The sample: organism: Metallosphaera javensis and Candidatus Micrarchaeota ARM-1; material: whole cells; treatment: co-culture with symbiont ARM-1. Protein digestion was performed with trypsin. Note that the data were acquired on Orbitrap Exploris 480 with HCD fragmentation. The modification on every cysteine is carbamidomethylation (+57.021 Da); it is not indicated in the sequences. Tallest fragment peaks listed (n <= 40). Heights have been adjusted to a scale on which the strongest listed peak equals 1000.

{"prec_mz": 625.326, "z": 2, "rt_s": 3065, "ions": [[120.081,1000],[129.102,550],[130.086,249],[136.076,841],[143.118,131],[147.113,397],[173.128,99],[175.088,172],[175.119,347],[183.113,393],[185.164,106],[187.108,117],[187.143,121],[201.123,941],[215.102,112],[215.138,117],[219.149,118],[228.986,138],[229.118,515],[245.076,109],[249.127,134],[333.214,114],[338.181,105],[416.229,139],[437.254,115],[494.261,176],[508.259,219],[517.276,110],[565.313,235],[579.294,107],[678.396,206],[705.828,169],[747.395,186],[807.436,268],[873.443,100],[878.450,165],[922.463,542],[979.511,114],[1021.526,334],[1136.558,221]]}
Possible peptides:
* LDVDEIQVYR, probability 99%
Modifications: none; Elemental formula: C55H88N14O19; Calculated mass: 1248.6350 Da; Residues whose order the peaks leave open: none
Peak assignments: a2 (201.12), Imm-Y (136.08), y7 (922.46), b2 (229.12), y1 (175.12), y8 (1021.53), y6 (807.44), y4 (565.31), y9 (1136.56), y5 (678.40), int DV-CO (187.11), y3 (437.25), int DV (215.10), int DE (245.08), y2 (338.18)